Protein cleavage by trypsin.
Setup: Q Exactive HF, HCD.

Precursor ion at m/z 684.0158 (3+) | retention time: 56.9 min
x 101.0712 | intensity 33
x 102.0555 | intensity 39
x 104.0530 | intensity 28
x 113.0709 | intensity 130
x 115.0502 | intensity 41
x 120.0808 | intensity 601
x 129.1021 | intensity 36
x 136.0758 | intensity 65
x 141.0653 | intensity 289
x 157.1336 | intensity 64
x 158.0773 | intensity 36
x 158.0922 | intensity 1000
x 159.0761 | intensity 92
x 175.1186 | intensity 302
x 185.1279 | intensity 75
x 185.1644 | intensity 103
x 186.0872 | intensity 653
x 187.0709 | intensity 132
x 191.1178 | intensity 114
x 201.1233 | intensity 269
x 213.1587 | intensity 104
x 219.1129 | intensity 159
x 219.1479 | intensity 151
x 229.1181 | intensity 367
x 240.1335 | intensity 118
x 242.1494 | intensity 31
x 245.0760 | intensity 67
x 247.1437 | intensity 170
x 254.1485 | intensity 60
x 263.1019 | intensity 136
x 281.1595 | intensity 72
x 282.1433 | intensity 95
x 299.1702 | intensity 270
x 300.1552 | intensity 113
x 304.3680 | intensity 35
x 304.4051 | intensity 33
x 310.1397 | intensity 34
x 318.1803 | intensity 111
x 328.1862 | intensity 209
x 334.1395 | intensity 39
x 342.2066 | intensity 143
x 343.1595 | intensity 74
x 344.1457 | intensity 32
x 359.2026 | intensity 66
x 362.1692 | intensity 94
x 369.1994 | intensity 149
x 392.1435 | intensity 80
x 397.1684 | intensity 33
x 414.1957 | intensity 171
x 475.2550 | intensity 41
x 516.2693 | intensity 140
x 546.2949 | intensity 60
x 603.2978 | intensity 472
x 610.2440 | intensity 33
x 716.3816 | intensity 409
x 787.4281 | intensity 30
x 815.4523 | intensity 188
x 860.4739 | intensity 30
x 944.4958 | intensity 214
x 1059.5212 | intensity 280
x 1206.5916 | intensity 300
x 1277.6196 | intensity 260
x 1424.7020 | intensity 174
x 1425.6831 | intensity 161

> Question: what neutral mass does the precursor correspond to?
2049.026 Da, from (m/z − 1.00728) × 3.

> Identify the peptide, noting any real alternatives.
NALDIVFAFDEVISFGHR [99%]

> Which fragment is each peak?
y1 +R	175.1186
y3 +GH	369.1994
y4 +F	516.2693
y5 +S	603.2978
y6 +I	716.3816
y7 +V	815.4523
y8 +E	944.4958
y9 +D	1059.5212
y10 +F	1206.5916
y11 +A	1277.6196
y12 +F	1424.7020
b2 +NA	186.0872
b3 +L	299.1702
b4 +D	414.1957
b3-18	281.1595
b3-17	282.1433
b4-17	397.1684
a2	158.0922
internal-AL-28	157.1336
internal-AL	185.1279
internal-IV-28	185.1644
internal-FA-28	191.1178
internal-IS	201.1233
internal-IV	213.1587
internal-FA	219.1129
internal-VF-28	219.1479
internal-LD	229.1181
internal-DE	245.0760
internal-VF	247.1437
internal-FD	263.1019
internal-ALD	300.1552
internal-VFA	318.1803
internal-DIV	328.1862
internal-AFD	334.1395
internal-DEV	344.1457
internal-FDE	392.1435
internal-DIVF	475.2550
immonium E	102.0555
immonium F	120.0808